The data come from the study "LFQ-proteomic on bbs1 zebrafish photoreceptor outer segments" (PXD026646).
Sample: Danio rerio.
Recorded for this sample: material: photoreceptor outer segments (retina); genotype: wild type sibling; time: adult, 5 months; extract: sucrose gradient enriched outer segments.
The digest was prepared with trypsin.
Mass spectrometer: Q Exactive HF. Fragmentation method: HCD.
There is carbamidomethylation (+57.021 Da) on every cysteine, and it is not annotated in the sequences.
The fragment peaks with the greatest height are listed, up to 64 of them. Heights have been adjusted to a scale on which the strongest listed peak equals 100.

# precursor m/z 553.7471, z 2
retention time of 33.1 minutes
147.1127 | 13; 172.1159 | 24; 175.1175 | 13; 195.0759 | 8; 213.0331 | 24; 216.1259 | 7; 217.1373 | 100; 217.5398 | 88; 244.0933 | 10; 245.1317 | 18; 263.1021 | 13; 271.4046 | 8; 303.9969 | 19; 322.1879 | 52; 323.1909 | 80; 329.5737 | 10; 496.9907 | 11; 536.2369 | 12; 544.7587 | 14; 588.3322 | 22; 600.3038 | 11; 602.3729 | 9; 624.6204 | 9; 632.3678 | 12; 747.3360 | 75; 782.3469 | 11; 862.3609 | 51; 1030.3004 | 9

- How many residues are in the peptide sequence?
  9 amino acid residues.

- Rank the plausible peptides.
  #1 MIDPNMEEK	very high, 98%

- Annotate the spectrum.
  y(1) at 147.1127, a(2) at 217.1373, b(2) at 245.1317, y(4) at 536.2369, y(6) at 747.3360, y(7) at 862.3609

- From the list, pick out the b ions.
  b2.

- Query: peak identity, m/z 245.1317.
  That peak, m/z 245.1317, is b(2): the first 2 residues (MI), charge 1+.

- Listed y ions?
  y1, y4, y6 and y7.

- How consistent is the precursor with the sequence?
  Computed m/z 553.7465, giving +1.1 ppm error.